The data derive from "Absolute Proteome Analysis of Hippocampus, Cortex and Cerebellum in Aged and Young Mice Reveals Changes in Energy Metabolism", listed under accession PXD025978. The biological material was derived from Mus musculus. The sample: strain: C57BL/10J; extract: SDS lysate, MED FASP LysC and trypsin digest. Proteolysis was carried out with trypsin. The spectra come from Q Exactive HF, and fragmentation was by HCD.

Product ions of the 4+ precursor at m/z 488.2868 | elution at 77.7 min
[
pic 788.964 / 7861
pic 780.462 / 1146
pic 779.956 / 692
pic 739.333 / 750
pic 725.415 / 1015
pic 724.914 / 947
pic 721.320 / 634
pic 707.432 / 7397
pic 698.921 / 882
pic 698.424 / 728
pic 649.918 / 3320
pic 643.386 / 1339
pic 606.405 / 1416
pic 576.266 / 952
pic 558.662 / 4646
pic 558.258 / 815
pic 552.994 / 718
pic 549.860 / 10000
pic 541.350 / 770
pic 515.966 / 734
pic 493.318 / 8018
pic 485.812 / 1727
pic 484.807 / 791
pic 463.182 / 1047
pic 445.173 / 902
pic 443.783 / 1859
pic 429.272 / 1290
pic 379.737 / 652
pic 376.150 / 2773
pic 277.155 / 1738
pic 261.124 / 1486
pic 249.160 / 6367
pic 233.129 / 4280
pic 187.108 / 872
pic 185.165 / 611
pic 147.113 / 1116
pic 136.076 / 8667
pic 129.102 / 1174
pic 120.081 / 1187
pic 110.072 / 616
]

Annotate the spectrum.
147.113 -> y1 +K, 443.783 -> y7++, 493.318 -> y8++ +V, 549.860 -> y9++ +I, 606.405 -> y10++ +L, 649.918 -> y11++ +S, 707.432 -> y12++ +D, 788.964 -> y13++ +Y, 558.662 -> y14+++ +P, 277.155 -> b2 +IY, 739.333 -> b6, 129.102 -> y1-H2O, 484.807 -> y8-NH3++, 541.350 -> y9-NH3++, 698.424 -> y12-H2O++, 698.921 -> y12-NH3++, 779.956 -> y13-H2O++, 721.320 -> b6-H2O, 249.160 -> a2, 233.129 -> internal YP-CO, 261.124 -> internal YP, 376.150 -> internal PYD, 463.182 -> internal PYDS, 576.266 -> internal PYDSL, 136.076 -> immonium Y, 780.462 -> y13-H2O++ M+1

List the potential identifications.
IYPYDSLIVTNRIRVK (99%)

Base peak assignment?
Peak m/z 549.860 -> y9++: the last 9 residues (IVTNRIRVK), charge 2+.